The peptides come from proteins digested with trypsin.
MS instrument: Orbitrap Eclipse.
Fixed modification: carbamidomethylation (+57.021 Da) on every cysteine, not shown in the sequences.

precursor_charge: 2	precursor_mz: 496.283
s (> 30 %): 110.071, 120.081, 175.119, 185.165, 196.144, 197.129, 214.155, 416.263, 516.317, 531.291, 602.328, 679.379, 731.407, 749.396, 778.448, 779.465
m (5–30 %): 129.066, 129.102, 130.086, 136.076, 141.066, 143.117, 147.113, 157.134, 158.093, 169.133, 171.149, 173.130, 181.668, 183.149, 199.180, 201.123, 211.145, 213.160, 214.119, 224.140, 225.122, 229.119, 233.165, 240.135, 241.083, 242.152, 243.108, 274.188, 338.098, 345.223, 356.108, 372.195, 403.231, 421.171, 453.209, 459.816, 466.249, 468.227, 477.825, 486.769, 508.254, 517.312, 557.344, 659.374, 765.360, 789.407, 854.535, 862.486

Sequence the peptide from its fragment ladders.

The neutral mass of the precursor (m/z 496.283, 2+) is 990.551 Da.

Here is the y series, read from the C-terminus and starting from water plus a proton (19.018):
y1 175.119: +156.101 = R
y2 274.188: +99.069 = V
y3 403.231: +129.043 = E
y4 516.317: +113.086 = L/I
y5 679.379: +163.062 = Y
y6 778.448: +99.069 = V
What remains between the final y ion and the whole peptide (MH+)? 213.11 = a gap that fits G + R, or N + V (order open)

Sequence with mass gaps: [213.11 Da]VYLEVR. L = Leu or Ile.

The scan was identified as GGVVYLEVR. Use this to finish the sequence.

GGV accounts for the 213.11 gap (calc. 213.111).
Peptide mass: 990.550 Da (calculated).

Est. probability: 0.99
Annotated peaks: 136.076 is imm(Y), 158.093 is y1-NH3, 175.119 is y1, 214.119 is b3, 274.188 is y2, 403.231 is y3, 516.317 is y4, 679.379 is y5, 778.448 is y6
Another precursor seems to contribute: QLFADAGIR (2+), giving 242.152 is b2, 345.223 is y3, 416.263 is y4, 531.291 is y5, 602.328 is y6, 749.396 is y7, 862.486 is y8